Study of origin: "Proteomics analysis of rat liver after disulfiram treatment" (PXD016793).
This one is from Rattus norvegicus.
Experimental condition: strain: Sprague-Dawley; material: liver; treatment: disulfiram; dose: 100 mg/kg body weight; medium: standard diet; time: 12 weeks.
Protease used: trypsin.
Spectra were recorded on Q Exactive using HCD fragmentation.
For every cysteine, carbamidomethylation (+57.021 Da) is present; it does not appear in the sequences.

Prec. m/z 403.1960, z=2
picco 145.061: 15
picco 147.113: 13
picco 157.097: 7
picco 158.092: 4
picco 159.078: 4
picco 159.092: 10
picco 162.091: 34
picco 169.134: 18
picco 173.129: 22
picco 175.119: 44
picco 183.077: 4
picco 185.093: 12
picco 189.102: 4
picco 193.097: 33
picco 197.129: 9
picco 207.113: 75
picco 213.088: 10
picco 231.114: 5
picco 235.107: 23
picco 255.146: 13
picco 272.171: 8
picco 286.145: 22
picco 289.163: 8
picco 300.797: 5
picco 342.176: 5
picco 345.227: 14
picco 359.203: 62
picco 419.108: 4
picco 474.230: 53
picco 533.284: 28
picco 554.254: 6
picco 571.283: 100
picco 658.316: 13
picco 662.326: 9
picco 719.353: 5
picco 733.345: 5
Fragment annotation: internal-SP-28 = 157.10, y1-17 = 158.09, y1 = 175.12, internal-SP = 185.09, a2 = 207.11, internal-PD = 213.09, b2 = 235.11, y2-17 = 255.15, y2 = 272.17, y5^2 = 286.15, y3-17 = 342.18, y3 = 359.20, y4 = 474.23, y5-17 = 554.25, y5 = 571.28, y6 = 658.32
Putative IDs: {"FSPDSPR": "very strong, 99%"}
Modified residues: none; Formula: C35H52N10O12; Error: +1.0 ppm; Explained intensity: 65%; Precursor neutral mass: 804.377 Da